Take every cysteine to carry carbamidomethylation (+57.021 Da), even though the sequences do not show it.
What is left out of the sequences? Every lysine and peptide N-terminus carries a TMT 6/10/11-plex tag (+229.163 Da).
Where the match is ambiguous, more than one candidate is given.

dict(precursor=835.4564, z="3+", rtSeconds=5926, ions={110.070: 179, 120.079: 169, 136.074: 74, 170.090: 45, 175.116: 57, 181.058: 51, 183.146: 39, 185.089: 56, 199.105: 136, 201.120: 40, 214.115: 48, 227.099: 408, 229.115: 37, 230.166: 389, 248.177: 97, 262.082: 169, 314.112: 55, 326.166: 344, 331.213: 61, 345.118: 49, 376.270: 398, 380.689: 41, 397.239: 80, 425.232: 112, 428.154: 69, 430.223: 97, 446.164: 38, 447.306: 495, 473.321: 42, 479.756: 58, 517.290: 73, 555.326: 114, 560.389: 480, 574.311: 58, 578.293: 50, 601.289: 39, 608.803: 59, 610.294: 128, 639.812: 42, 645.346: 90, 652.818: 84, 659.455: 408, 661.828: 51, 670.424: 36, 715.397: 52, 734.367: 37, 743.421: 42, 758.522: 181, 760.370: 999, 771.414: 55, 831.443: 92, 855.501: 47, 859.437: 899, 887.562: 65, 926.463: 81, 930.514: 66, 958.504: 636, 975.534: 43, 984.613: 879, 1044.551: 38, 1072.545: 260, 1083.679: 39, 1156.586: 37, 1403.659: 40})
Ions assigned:
ion	m/z
b(5)	760.37
b(6)	859.44
y(7)	984.61
b(7)	958.50
y(2)	447.31
y(3)	560.39
y(4)	659.46
internal PE	227.10
y(1)	376.27
cleaved tag	230.17
internal VPE	326.17
b(8)	1072.55
y(5)	758.52
internal NM[Oxidation]	262.08
internal PE-CO	199.11
internal VPEV	425.23
a(6)	831.44
b(4)	645.35
b(2)	517.29
y(15)++	930.51
y(6)	887.56
b(1)	331.21
b(3)	574.31
internal VN	214.12
internal TV	201.12
b(11)-H2O	1403.66
y(8)	1083.68
a(8)	1044.55
internal EV	229.12
Peptide candidates:
- TWGADVVNM[Oxidation]TTVPEVVLAK, 99%
Modifications: oxidation on M9
Calculated mass: 2503.3762 Da
Mass error: -11.5 ppm
Bonds covered: 16 of 18
Protein match: S-methyl-5'-thioadenosine phosphorylase (Mtap, Q9CQ65)
Stretches of unproven order: M9-T11

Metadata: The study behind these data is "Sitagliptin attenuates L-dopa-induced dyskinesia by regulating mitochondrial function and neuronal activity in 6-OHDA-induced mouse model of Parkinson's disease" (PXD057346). Organism of origin: Mus musculus. Conditions of this sample: run type: fraction series; material: striatum; mixed conditions: vehicle + L-dopa and sitagliptin + L-dopa; fraction: fraction 09. Proteolysis was carried out with trypsin. MS2 spectra: HCD, acquired on Orbitrap Exploris 240.